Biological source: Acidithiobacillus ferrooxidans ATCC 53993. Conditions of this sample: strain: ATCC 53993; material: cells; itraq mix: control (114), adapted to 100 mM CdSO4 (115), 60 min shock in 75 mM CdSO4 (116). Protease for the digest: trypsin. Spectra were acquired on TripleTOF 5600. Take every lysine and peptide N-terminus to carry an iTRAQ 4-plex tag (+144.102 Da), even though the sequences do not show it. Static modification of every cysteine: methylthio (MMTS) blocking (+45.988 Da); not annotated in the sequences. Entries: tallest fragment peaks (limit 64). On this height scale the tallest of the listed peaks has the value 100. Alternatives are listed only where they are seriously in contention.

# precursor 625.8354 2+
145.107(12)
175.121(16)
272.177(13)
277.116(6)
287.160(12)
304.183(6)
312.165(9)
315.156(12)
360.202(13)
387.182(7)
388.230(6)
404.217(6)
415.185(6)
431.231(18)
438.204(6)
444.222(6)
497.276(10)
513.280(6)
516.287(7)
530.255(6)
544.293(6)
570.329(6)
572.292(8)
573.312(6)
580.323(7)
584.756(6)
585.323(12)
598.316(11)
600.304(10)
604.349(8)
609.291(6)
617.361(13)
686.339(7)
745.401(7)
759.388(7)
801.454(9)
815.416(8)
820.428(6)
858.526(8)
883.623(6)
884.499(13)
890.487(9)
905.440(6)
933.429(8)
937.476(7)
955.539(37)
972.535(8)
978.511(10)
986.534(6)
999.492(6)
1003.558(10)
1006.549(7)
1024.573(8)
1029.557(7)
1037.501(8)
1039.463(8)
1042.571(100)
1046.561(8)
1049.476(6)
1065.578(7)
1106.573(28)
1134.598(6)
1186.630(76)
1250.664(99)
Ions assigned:
175.121	y1+
820.428	y7+
360.202	b3+
431.231	b4+
745.401	b7+
884.499	y9-CH4SO+
955.539	y10-CH4SO+
1250.664	precursor+
Rank 1: SAGASVQLM[Oxidation]AR [0.90]
Theoretical neutral mass: 1249.6571 Da; Error: -0.6 ppm; Bond coverage: 4 of 10; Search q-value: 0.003; Protein: Large ribosomal subunit protein uL2 (rplB, B5ELY2); Location: 157-167; Residues the ladder does not order: S1-G3, S5-Q7, L8-A10